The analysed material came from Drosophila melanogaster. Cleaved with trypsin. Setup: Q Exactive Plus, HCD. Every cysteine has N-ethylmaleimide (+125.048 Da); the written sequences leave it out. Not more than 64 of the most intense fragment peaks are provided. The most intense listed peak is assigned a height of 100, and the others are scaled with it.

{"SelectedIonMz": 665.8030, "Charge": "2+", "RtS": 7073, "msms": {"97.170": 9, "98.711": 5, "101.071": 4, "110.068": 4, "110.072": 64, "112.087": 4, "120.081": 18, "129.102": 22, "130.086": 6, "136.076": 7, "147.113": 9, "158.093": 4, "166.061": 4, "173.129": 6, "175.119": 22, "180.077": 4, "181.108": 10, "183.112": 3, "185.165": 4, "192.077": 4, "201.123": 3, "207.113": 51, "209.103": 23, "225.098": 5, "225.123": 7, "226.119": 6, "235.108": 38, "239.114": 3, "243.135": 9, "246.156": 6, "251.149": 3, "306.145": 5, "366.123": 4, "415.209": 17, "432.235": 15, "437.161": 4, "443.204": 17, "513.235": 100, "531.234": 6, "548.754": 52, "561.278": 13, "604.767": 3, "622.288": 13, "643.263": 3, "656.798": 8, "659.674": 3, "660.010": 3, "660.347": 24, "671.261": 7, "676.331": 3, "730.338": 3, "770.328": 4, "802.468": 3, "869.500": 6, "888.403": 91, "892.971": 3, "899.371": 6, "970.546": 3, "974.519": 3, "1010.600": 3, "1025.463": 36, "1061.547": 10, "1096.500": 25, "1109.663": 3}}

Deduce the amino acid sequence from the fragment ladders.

Precursor neutral mass is 1329.591 Da (m/z 665.8030, charge state 2+).

y ions in order from the C-terminus, measured from water plus a proton (19.018):
y1 175.119: +156.101 = R
y2 246.156: +71.037 = A
y3 432.235: +186.079 = W
y4 561.278: +129.043 = E
y5 660.347: +99.069 = V
y6 888.403: +228.056 = C(+125.05)
y7 1025.463: +137.060 = H
y8 1096.500: +71.037 = A
The last y ion falls 234.10 short of MH+, which corresponds to a gap that fits A + Y, or F + S, or H + P (order open)

From the N-terminus, the b series, with one proton (1.007) as its origin:
b2 235.108: +234.101 = a gap that fits A + Y, or F + S, or H + P (order open)
b3 306.145: +71.037 = A
b4 443.204: +137.059 = H
b5 671.261: +228.057 = C(+125.05)
b6 770.328: +99.067 = V
b7 899.371: +129.043 = E
Going from the last b ion to the whole peptide (MH+ minus water): 413.22 = a stretch that the mass alone does not identify

Reading, N- to C-terminus: (234.101 Da)AHCVEWAR (unresolved stretches are given as masses).

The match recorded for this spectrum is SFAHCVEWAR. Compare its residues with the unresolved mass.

- SF: calculated 234.100, observed 234.101
Its calculated mass is 1329.592 Da, and the precursor gives 1329.591.

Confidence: confident
Ions assigned:
y7^2 513.235
y6 888.403
Imm-H 110.072
y8^2 548.754
a2 207.113
b2 235.108
y7 1025.463
y8 1096.500
y5 660.347
internal-AH 209.103
y1 175.119
Imm-F 120.081
b4 443.204
y3-NH3 415.209
y3 432.235
y9^2 622.288
y4 561.278
internal-AH-CO 181.108
p-H2O^2 656.798
b5 671.261
y2 246.156
b7 899.371
b3 306.145
internal-HC 366.123
Imm-R-NH3 112.087
internal-AHC 437.161
y1-NH3 158.093
b6 770.328
a5 643.263